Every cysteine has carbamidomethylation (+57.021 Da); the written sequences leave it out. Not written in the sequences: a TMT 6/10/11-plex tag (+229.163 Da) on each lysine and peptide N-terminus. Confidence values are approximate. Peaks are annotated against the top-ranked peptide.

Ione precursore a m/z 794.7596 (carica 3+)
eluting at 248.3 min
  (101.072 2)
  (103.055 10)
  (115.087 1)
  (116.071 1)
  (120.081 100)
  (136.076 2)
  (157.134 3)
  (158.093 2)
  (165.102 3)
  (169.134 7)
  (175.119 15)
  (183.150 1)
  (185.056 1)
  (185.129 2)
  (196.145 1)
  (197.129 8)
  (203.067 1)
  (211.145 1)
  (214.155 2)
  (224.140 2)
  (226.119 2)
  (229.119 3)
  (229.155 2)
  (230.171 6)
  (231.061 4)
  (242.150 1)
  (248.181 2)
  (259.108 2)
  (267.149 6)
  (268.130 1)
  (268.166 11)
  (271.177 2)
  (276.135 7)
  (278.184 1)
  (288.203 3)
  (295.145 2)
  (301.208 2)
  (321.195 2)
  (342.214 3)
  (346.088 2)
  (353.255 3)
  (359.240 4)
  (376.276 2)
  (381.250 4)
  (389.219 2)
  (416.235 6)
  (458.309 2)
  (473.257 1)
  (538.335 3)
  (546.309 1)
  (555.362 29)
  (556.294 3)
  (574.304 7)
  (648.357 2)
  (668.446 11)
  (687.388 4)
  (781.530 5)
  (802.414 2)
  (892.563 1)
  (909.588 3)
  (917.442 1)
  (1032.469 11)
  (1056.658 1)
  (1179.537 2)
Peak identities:
101.072: imm(Q)
120.081: imm(F)
157.134: internal AI-CO
158.093: y1-NH3
169.134: internal PV-CO
175.119: y1
183.150: internal LP-CO
185.129: internal AI
197.129: internal PV
203.067: internal DD-CO
211.145: internal LP
214.155: internal QL-CO
229.119: internal LD
230.171: tag ion
231.061: internal DD
242.150: internal QL
267.149: internal FF-CO
268.166: internal PVA
271.177: y2-NH3
276.135: internal FQ
278.184: y5^2+
288.203: y2
295.145: internal FF
301.208: b1
342.214: y3-NH3
346.088: internal DDD
359.240: y3
381.250: internal LPVA
389.219: internal FQL
416.235: b2
458.309: y4
473.257: b3
538.335: y5-NH3
546.309: a4
555.362: y5
556.294: b4-H2O
574.304: b4
668.446: y6
687.388: b5
781.530: y7
802.414: b6
892.563: y8-NH3
909.588: y8
917.442: b7
1032.469: b8
1056.658: y9
1179.537: b9
Matches: {"ADGTLDDDFFFQLLPVAIR": "confident"}
Modified residues: only the fixed ones | Monoisotopic mass: 2381.2470 Da | Precursor mass error: +4.2 ppm | Bonds covered: 18 of 18 | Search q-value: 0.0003 | Protein match: Tyrosinase copper-binding domain-containing protein (EMIHUDRAFT_457171, R1EWT9) | Residues the ladder does not order: none

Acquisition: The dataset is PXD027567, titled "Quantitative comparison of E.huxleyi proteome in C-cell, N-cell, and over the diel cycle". The material is from Emiliania huxleyi. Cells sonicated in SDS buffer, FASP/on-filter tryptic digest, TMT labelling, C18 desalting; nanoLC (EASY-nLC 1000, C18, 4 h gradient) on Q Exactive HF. Proteolytic enzyme: trypsin. Acquisition: HCD on Q Exactive HF.